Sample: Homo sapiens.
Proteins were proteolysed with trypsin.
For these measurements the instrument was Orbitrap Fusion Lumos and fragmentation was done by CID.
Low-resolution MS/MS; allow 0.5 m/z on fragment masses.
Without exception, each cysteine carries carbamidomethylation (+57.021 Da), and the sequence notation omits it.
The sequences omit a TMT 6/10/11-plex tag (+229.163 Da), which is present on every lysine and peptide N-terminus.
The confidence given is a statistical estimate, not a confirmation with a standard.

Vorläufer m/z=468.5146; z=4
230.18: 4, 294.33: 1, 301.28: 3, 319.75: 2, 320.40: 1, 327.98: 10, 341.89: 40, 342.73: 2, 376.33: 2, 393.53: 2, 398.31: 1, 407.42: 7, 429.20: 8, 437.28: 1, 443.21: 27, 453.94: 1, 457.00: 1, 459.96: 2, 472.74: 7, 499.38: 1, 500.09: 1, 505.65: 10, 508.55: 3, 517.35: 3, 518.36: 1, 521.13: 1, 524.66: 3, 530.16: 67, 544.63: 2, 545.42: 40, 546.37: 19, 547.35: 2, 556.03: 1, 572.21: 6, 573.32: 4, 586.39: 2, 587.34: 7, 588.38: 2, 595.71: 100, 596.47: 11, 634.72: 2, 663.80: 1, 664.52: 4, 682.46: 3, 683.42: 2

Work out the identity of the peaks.
b1 at 301.28, b4 2+ at 341.89, b5 2+ at 407.42, y9 3+ at 443.21, b7 2+ at 508.55, a3 at 517.35, y7 2+ at 530.16, b3 at 545.42, b3 13C at 546.37, y3 at 587.34, y3 13C at 588.38, y8 2+ at 595.71, b4 at 682.46, b4 13C at 683.42

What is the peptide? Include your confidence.
1. APFHMDSLRPNK: very high, 99%